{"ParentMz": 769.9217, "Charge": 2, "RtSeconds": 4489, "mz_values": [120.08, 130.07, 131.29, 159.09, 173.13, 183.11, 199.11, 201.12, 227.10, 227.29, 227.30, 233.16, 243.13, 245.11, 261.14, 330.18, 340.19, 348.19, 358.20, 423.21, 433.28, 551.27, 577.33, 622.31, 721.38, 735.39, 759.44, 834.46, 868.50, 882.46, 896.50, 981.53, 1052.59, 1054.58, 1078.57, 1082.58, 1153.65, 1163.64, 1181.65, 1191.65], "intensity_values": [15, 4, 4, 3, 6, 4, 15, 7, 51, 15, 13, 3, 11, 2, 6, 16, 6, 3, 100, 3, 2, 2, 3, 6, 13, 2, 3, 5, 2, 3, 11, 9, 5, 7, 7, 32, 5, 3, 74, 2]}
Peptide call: VTFLGLQHWVPEL (0.99)
Modified residues: none
Formula: C75H111N17O18
Precursor error: -0.3 ppm
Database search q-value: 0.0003
Residues whose order the peaks leave open: V1-T2, G5-Q7, E12-L13
Labelled peaks: 358.20 -> y3; 1181.65 -> b10; 227.10 -> internal PE; 1082.58 -> b9; 330.18 -> b3-H2O; 199.11 -> internal PE-CO; 120.08 -> Imm-F; 243.13 -> y2-H2O; 896.50 -> b8; 1078.57 -> y9; 201.12 -> b2; 1054.58 -> a9; 340.19 -> y3-H2O; 261.14 -> y2; 173.13 -> a2; 1153.65 -> a10; 183.11 -> b2-H2O; 348.19 -> b3; 423.21 -> internal HWV; 159.09 -> Imm-W; 1163.64 -> b10-H2O; 759.44 -> b7; 868.50 -> a8; 551.27 -> internal QHWV; 1191.65 -> y10

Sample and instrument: The material is from Homo sapiens. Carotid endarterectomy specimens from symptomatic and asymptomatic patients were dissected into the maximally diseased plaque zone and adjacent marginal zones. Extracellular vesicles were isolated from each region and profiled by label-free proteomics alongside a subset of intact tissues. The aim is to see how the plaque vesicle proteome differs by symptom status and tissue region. Digested with trypsin. Mass spectrometer: Orbitrap Exploris 480. Fragmentation method: HCD.